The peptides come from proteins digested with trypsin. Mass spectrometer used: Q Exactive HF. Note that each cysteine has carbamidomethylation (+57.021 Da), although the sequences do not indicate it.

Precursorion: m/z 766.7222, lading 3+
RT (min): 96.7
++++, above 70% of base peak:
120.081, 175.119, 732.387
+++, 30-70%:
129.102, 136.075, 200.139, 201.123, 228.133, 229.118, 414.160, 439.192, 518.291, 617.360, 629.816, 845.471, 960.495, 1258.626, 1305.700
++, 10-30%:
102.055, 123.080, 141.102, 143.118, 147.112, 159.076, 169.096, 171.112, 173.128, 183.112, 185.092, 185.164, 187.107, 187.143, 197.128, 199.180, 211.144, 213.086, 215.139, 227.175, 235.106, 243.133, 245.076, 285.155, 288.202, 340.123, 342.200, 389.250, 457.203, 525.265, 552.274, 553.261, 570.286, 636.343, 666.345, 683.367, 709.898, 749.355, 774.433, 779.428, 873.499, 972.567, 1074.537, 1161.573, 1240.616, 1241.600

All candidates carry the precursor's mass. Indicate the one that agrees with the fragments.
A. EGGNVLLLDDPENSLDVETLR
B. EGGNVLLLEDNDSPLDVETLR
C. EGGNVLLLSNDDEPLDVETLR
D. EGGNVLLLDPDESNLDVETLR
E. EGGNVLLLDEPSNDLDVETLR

E (EGGNVLLLDEPSNDLDVETLR). How many b and y ions does each candidate match? 10 for A, 12 for B, 10 for C, 10 for D and 15 for E.

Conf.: confident
Peak identities: 102.055 [a1+]; 159.076 [a2+]; 175.119 [y1+]; 185.092 [int(PS)]; 187.143 [int(TL-CO)]; 197.128 [int(TL-H2O)]; 199.180 [int(LL-CO)]; 201.123 [int(LD-CO)]; 215.139 [int(TL)]; 227.175 [int(LL)]; 229.118 [int(LD)]; 245.076 [int(DE)]; 288.202 [y2+]; 340.123 [b4-H2O+]; 342.200 [int(LLD)]; 389.250 [y3+]; 414.160 [int(PSND)]; 439.192 [b5-H2O+]; 457.203 [b5+]; 518.291 [y4+]; 552.274 [b6-H2O+]; 553.261 [b6-NH3+]; 570.286 [b6+]; 617.360 [y5+]; 629.816 [y11++]; 666.345 [b7-NH3+]; 683.367 [b7+]; 732.387 [y6+]; 779.428 [b8-NH3+]; 845.471 [y7+]; 960.495 [y8+]; 1074.537 [y9+]; 1161.573 [y10+]; 1240.616 [y11-H2O+]; 1241.600 [y11-NH3+]; 1258.626 [y11+]